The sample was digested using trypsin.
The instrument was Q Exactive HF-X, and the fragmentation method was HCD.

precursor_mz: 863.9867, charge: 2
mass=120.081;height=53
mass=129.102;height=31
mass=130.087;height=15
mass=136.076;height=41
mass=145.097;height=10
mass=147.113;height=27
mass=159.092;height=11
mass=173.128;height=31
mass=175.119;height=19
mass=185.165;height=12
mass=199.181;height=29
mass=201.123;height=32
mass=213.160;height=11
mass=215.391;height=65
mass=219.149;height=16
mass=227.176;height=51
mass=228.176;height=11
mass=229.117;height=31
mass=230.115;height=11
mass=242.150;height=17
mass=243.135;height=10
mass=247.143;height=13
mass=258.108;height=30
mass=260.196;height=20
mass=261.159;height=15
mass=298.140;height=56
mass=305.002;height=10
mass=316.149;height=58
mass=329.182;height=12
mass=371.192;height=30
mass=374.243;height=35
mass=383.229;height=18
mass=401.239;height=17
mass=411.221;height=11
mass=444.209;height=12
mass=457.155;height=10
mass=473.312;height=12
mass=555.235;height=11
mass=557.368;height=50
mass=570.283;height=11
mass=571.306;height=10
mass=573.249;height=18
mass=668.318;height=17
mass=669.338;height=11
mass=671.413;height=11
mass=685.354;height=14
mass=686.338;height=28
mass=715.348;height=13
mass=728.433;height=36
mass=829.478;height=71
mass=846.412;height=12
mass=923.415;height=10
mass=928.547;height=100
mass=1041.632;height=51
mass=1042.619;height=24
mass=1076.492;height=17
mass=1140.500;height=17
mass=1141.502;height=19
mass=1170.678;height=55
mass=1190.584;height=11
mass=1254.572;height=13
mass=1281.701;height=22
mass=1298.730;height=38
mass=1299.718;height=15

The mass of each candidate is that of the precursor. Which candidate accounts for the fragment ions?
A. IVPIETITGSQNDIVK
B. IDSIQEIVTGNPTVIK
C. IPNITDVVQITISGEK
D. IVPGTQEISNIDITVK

B - IDSIQEIVTGNPTVIK.

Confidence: 0.99
Ions assigned: 147.113 y1, 260.196 y2, 557.368 y5, 671.413 y6, 728.433 y7, 829.478 y8, 928.547 y9, 1041.632 y10, 1170.678 y11, 1298.730 y12, 229.117 b2, 316.149 b3, 686.338 b6, 129.102 y1-H2O, 130.087 y1-NH3, 1281.701 y12-NH3, 298.140 b3-H2O, 411.221 b4-H2O, 668.318 b6-H2O, 201.123 a2, 185.165 int IV-CO, 213.160 int IV, 230.115 int QE-CO, 242.150 int IQ, 243.135 int EI, 258.108 int QE, 329.182 int SIQ, 371.192 int IQE, 444.209 int DSIQ